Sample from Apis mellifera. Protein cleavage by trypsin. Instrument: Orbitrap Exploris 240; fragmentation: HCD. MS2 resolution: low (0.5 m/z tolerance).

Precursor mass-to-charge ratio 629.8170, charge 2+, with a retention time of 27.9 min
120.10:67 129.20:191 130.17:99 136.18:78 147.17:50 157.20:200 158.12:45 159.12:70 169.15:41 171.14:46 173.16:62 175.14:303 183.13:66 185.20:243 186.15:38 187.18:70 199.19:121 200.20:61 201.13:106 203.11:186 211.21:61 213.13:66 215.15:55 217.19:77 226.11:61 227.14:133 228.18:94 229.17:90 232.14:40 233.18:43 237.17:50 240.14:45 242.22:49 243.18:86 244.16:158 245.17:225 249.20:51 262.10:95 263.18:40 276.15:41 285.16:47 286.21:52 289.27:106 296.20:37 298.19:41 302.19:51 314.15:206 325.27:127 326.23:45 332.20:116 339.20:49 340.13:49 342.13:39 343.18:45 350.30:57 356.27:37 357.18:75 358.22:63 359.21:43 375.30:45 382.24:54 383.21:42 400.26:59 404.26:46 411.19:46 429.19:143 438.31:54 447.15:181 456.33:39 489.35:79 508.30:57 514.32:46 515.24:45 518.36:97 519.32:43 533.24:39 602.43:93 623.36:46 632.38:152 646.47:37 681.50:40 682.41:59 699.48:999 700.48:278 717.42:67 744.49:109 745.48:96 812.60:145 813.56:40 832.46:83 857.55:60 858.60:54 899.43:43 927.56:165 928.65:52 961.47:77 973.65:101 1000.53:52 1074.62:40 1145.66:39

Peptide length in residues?
11 residues in total.

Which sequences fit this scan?
IALEDALEDNR - 0.99

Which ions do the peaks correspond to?
175.14 [y1] | 289.27 [y2] | 404.26 [y3] | 533.24 [y4] | 646.47 [y5] | 717.42 [y6] | 832.46 [y7] | 961.47 [y8] | 1074.62 [y9] | 1145.66 [y10] | 185.20 [b2] | 298.19 [b3] | 699.48 [y6-H2O] | 157.20 [a2 or y1-H2O] | 700.48 [y6-H2O isotope]

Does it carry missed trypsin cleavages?
None were missed.

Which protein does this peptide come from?
Geminin isoform X1 (410093, A0A7M7GNR7), residues 116 to 126; it is shared, with other genes numbering 1.

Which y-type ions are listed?
y1, y2, y3, y4, y5, y6, y7, y8, y9 and y10.

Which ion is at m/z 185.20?
The ion b2 gives the peak at m/z 185.20; it corresponds to the first 2 residues (IA), charge 1+.